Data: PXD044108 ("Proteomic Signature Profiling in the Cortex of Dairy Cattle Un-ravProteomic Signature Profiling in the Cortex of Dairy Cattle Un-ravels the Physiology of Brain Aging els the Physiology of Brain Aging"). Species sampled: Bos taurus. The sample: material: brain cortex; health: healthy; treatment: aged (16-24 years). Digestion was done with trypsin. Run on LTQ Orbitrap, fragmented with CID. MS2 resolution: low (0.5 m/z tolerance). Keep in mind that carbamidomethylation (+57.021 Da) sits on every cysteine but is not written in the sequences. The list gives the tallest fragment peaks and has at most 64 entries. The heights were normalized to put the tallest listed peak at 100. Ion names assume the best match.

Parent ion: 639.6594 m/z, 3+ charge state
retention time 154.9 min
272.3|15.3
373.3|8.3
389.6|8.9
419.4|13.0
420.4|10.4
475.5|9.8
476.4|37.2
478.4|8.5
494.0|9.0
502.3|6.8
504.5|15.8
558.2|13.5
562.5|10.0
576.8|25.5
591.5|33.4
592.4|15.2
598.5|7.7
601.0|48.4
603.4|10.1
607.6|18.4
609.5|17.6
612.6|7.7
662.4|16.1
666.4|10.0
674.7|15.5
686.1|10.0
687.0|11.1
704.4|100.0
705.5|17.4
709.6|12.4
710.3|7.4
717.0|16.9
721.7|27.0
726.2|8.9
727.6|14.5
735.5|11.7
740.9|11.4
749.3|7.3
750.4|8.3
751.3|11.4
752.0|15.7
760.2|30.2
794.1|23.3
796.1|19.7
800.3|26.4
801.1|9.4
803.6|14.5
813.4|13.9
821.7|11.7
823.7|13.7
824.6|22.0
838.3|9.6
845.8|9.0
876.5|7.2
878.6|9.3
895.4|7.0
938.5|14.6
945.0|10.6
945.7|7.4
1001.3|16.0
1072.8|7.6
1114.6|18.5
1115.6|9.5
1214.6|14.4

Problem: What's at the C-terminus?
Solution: The residue is arginine (R).

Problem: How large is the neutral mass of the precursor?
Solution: 1915.956 Da, obtained as 3 × (m/z − 1.00728).

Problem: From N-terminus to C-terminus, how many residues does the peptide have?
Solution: It contains 17 residues.

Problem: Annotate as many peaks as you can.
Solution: y2 at 272.3; b3 at 373.3; y3 at 419.4; y4 at 476.4; b4 at 504.5; b10++ at 558.2; y5 at 591.5; y5 13C at 592.4; b11-H2O++ at 598.5; b11++ at 607.6; y6 at 704.4; y6 13C at 705.5; b13++ at 721.7; y7 at 803.6; b15++ at 823.7; y10 at 1072.8; b10 at 1114.6; b10 13C at 1115.6

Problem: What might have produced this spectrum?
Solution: LMQMPDEVGIVIDGFPR 99%